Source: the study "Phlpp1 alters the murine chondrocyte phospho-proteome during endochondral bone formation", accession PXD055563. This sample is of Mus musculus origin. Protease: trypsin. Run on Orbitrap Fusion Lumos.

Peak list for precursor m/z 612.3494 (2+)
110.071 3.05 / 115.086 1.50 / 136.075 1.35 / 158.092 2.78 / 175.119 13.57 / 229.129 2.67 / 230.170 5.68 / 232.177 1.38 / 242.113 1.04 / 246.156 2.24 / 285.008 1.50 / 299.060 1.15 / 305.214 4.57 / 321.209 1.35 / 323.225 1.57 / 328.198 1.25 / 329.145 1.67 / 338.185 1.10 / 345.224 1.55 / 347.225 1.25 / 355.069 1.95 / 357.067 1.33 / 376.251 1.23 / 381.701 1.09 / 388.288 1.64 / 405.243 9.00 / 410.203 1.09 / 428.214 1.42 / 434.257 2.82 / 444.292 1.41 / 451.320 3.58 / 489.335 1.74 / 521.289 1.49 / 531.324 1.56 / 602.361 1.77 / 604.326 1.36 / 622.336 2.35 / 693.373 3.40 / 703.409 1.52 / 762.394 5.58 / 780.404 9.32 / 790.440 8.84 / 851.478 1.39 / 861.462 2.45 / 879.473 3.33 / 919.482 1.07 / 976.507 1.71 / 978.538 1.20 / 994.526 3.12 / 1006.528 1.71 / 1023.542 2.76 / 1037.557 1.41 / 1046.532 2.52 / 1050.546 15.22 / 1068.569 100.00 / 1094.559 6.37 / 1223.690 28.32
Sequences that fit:
1. (+304.21)-ESTASVVAR (very strong)
Mods: a TMTpro tag on the N-terminus
Elemental formula: C45[13C]7H91N13[15N]2O18
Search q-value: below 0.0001
Protein's organism: Mus musculus
Residues whose order the peaks leave open: none
Marked peaks: y_1+ 175.119; y_2+ 246.156; y_3+ 345.224; y_4+ 444.292; y_5+ 531.324; y_6+ 602.361; y_7+ 703.409; y_8+ 790.440; b_1+ 434.257; b_2+ 521.289; b_3+ 622.336; b_4+ 693.373; b_5+ 780.404; b_6+ 879.473; b_7+ 978.538; y_1-NH3+ 158.092; y_2-NH3+ 229.129; y_3-NH3+ 328.198; b_3-H2O+ 604.326; b_5-H2O+ 762.394; b_6-H2O+ 861.462; a_6+ 851.478; precursor+ 1223.690; cleaved tag 305.214